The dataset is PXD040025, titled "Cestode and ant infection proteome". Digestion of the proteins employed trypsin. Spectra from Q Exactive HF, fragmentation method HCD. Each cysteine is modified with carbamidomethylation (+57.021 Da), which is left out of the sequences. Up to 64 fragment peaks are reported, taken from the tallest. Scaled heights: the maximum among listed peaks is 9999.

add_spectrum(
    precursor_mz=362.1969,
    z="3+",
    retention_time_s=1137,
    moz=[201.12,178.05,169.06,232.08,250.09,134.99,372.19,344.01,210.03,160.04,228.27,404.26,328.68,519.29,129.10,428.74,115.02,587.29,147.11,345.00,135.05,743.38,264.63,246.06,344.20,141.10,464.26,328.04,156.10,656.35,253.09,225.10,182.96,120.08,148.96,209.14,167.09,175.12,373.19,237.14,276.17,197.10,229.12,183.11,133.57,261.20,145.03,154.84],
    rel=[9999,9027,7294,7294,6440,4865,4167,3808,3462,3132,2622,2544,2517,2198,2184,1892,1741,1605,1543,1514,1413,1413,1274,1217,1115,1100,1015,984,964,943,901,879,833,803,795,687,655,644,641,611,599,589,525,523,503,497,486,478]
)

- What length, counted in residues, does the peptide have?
  It contains 9 residues.

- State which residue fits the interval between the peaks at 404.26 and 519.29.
  The two peaks differ by 115.03; this matches aspartate (D), residue mass 115.03.

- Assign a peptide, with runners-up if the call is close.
  DIISHDTRK
Est. probability: 0.99

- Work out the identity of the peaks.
  129.10 y_1-H2O, 147.11 y_1, 201.12 a_2, 229.12 b_2, 328.68 y_5++, 372.19 y_6++, 404.26 y_3, 428.74 y_7++, 519.29 y_4, 656.35 y_5, 743.38 y_6

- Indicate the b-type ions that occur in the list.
  b2.

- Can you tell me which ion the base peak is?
  The ion at m/z 201.12 is a_2, corresponding to the first 2 residues (DI), charge 1+, minus CO.

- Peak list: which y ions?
  y1, y3, y4, y5, y6 and y7.

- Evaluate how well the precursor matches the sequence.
  With a calculated m/z of 362.1964, the error comes to +1.5 ppm.